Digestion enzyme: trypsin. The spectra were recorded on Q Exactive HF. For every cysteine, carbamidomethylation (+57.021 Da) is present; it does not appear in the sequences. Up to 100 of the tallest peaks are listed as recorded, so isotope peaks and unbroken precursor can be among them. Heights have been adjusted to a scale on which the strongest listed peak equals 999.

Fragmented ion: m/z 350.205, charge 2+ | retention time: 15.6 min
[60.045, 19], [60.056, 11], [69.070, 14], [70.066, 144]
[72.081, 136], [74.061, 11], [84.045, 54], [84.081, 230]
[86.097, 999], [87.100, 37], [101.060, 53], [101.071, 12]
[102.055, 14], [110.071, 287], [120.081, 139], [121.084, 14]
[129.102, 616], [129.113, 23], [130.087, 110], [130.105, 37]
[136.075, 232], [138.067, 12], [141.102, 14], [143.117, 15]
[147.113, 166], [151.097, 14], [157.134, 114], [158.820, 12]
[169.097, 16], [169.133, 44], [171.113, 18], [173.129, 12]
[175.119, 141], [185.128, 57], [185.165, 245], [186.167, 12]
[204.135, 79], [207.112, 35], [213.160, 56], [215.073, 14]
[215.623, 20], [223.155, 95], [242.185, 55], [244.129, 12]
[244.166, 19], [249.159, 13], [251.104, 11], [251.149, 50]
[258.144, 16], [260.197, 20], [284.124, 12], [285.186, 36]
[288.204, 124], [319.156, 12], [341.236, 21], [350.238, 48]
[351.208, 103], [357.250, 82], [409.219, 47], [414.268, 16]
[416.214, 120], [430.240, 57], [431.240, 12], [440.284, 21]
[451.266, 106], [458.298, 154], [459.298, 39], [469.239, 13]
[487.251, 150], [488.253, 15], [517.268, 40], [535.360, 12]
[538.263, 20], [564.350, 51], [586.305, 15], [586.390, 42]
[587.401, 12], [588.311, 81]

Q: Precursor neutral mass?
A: First m/z − 1.00728, then × 2: 698.395 Da.

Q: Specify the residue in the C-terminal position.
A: Lysine (K).

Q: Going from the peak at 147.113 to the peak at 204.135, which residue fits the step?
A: Spacing 57.022 -> glycine (G), residue mass 57.021.

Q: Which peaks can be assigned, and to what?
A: [(147.113, "y_1 +K"), (204.135, "y_2 +G"), (416.214, "y_4 +PD"), (487.251, "y_5 +A"), (244.129, "y_5++"), (213.160, "b_2 +IV"), (129.102, "y_1-H2O"), (130.087, "y_1-NH3"), (469.239, "y_5-H2O"), (185.165, "a_2"), (284.124, "internal APD"), (70.066, "imm P"), (72.081, "imm V"), (84.081, "imm K-NH3"), (86.097, "imm L/I"), (87.100, "imm L/I isotope"), (130.105, "y_1-H2O isotope"), (186.167, "a_2 isotope"), (488.253, "y_5 isotope")]

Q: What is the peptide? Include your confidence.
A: IVAPDGK 99%

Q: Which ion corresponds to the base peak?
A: m/z 86.097 corresponds to imm L/I, i.e. the immonium ion of leucine or isoleucine.

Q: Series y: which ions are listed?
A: y1, y2, y4 and y5.